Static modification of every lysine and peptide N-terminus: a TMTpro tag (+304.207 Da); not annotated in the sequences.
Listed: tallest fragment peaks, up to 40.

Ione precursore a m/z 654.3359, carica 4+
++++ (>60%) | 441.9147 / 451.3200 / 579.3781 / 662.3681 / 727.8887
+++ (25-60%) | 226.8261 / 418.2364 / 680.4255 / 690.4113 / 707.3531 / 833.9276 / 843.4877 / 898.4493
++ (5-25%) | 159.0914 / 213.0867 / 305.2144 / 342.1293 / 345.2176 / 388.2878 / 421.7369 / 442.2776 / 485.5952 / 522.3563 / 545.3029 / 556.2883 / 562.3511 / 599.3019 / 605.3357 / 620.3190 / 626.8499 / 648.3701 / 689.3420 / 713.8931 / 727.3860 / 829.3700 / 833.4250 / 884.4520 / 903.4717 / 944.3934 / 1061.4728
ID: HYMFHTKPEDLTDSER
Certainty: 60%
Lower-ranked matches: something else, 40%
Measured neutral mass: 2613.314 Da
Interpreted peaks: y9 (1061.4728) | b1 (442.2776) | b2 (605.3357) | whole tag (305.2144)

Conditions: The protease used was trypsin. Acquired on Orbitrap Fusion Lumos.